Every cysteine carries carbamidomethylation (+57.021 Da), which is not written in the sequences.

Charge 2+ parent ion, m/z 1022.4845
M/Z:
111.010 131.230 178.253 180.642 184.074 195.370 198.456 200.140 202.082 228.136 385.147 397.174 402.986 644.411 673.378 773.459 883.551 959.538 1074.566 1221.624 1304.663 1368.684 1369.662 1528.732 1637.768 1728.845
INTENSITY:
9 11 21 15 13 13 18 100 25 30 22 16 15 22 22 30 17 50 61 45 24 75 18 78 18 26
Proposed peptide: SNNSLCFFDWESAVLVR, 0.99
Mass error: +1.2 ppm; Share of listed intensity explained: 56%; Bonds covered: 9 of 16; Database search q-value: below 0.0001; From protein: Probable coatomer subunit beta' (copb-2, Q20168); Location: 446-462; Organism: Caenorhabditis elegans; Neutral mass: 2042.954 Da
Peak labels:
644.411  y6
773.459  y7 +E
959.538  y8 +W
1074.566  y9 +D
1221.624  y10 +F
1368.684  y11 +F
1528.732  y12 +C
1728.845  y14 +SL
202.082  b2 +SN
184.074  b2-H2O
385.147  b4-H2O

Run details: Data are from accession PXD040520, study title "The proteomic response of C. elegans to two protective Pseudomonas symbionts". Sample species: Caenorhabditis elegans. Recorded for this sample: material: whole body; genotype: wild type; treatment: Escherichia coli OP50 (control); time: 12 h post L4 (young adult); medium: peptone-free medium plates. Proteolysis: trypsin. These are HCD spectra acquired on Orbitrap Fusion Lumos.